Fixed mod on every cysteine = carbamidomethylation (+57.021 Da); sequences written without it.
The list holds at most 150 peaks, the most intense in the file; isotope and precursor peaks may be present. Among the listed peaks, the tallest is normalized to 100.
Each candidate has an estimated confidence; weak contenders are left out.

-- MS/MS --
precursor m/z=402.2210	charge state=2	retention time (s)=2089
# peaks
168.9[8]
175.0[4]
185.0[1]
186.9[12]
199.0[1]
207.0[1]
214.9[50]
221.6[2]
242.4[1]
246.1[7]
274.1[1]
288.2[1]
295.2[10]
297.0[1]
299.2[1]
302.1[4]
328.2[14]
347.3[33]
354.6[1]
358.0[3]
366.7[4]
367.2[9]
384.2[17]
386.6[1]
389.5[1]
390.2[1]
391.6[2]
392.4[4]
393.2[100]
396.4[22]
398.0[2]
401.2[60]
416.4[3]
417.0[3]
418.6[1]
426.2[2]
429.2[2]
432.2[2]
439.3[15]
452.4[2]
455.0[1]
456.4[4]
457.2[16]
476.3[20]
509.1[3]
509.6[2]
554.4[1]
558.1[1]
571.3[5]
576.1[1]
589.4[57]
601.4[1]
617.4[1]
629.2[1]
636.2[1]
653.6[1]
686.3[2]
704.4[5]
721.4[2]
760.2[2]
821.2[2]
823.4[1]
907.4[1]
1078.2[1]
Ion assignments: y1 = 175.0 | y2 = 246.1 | y3 = 347.3 | y4 = 476.3 | y5 = 589.4 | y5(2+) = 295.2 | y6 = 704.4 | b2 = 214.9 | b3 = 328.2 | b4 = 457.2 | y5-18 = 571.3 | b4-18 = 439.3 | p-18(2+) = 393.2
Top candidate: VDLETAR
Confidence: 99%
Modified residues: none
Chemical formula: C33H58N10O13
Theoretical neutral mass: 802.4185 Da
Mass error: +11.1 ppm
Explained intensity: 62%
From protein: Cytidylate kinase-like family protein (dnm_095300, A0A975BYP2)
Location: 188-194
Measured neutral mass: 802.427 Da
Order not shown by the fragments: none

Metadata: The sample originates from Desulfonema magnum str. Montpellier. The enzyme used for digestion was trypsin. For these measurements the instrument was Bruker Daltonics amaZon series. Fragment m/z values are accurate only to about 0.5.